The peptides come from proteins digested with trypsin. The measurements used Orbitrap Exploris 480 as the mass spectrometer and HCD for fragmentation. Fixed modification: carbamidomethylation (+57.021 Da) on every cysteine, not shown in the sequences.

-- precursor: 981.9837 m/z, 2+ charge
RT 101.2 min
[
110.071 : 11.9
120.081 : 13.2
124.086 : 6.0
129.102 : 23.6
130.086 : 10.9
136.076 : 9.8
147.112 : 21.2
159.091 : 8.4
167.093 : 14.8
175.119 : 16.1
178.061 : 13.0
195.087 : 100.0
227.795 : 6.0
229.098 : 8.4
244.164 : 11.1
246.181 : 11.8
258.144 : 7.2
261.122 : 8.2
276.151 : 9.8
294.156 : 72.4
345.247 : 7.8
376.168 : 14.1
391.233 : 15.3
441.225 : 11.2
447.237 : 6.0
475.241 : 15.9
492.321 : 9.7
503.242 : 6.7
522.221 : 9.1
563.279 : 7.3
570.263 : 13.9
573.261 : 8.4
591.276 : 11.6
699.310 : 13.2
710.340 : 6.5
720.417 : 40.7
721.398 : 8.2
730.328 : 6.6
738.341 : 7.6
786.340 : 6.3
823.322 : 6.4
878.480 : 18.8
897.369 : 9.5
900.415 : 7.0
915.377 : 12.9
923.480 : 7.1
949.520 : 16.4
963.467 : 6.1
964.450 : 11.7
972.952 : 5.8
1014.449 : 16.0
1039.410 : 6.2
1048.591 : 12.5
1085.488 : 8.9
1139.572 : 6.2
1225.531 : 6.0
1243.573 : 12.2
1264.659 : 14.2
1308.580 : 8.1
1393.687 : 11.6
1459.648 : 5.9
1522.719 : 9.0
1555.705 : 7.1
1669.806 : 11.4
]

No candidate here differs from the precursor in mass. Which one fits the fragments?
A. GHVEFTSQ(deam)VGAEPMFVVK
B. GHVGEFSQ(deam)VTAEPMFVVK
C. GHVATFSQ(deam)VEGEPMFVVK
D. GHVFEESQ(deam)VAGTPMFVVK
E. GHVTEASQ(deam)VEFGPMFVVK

GHVFEESQ(deam)VAGTPMFVVK, candidate D.

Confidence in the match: 0.99
Assigned peaks: 110.071 = imm. H, 120.081 = imm. F, 129.102 = y1-H2O, 130.086 = y1-NH3, 147.112 = y1, 167.093 = a2, 195.087 = b2, 246.181 = y2, 276.151 = b3-H2O, 294.156 = b3, 345.247 = y3, 376.168 = int PMF, 441.225 = b4, 475.241 = int PMFV, 492.321 = y4, 570.263 = b5, 699.310 = b6, 720.417 = y6, 786.340 = b7, 878.480 = y8, 897.369 = b8-H2O, 900.415 = b17-NH3 2+, 915.377 = b8, 949.520 = y9, 1014.449 = b9, 1048.591 = y10, 1085.488 = b10, 1225.531 = b12-H2O, 1243.573 = b12, 1264.659 = y12, 1393.687 = y13, 1522.719 = y14, 1669.806 = y15